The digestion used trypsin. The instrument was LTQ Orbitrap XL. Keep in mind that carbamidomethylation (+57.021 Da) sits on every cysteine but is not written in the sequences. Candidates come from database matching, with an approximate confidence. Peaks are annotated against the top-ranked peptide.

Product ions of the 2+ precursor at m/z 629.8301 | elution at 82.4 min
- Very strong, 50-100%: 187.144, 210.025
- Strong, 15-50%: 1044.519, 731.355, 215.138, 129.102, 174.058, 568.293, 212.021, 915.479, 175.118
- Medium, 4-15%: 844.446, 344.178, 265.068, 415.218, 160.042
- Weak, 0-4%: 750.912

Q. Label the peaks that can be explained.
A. 175.118 = y1; 568.293 = y5; 731.355 = y6; 844.446 = y7; 915.479 = y8; 1044.519 = y9; 215.138 = b2; 344.178 = b3; 415.218 = b4; 187.144 = a2

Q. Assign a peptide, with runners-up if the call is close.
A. TIEALYAQGHR
Confidence: 0.99

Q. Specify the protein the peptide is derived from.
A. P-type Zn(2+) transporter (cadA-III, Q88CP1), residues 630 to 640.